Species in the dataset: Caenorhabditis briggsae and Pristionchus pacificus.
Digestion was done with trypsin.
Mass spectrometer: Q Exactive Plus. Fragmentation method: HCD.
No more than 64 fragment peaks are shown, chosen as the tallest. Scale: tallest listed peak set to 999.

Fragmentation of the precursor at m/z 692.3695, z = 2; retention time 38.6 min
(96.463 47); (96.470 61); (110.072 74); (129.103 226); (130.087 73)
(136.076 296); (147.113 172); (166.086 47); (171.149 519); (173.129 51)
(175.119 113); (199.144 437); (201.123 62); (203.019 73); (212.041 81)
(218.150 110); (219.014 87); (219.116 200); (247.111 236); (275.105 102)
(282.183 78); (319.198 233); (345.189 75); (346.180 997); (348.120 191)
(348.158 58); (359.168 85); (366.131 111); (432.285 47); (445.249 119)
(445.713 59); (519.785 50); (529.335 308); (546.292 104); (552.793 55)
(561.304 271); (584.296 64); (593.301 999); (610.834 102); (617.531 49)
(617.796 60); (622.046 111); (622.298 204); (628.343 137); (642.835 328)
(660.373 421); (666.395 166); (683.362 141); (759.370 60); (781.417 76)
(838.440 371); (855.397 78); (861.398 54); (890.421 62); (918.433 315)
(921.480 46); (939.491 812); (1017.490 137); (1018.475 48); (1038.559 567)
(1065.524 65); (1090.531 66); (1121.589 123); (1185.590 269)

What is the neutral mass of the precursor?
It is 1382.724 Da, since (m/z − 1.00728) × 2 gives that value.

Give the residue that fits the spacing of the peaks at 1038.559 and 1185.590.
Observed difference: 147.031. Matching residue: methionine (M) with oxidation. Residue mass: 147.035.

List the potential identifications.
VVM[+15.9949]VTGDHPITAK (0.99)

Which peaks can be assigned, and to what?
110.07 imm(H) | 129.10 y1-H2O | 130.09 y1-NH3 | 147.11 y1 | 171.15 a2 | 199.14 b2 | 201.12 y2-NH3 | 218.15 y2 | 219.12 internal VM[+15.9949]-CO | 247.11 internal VM[+15.9949] | 282.18 b3-CH4SO | 319.20 y3 | 346.18 b3 | 348.16 internal M[+15.9949]VT | 432.29 y4 | 445.25 b4 | 519.79 y10²⁺ | 529.34 y5 | 546.29 b5 | 561.30 y11-CH4SO²⁺ | 584.30 y11-H2O²⁺ | 593.30 y11²⁺ | 610.83 y12-CH4SO²⁺ | 642.84 y12²⁺ | 660.37 precursor-CH4SO²⁺ | 666.40 y6 | 683.36 precursor-H2O²⁺ | 781.42 y7 | 838.44 y8 | 855.40 b8 | 921.48 y9-H2O | 939.49 y9 | 1038.56 y10 | 1121.59 y11-CH4SO | 1185.59 y11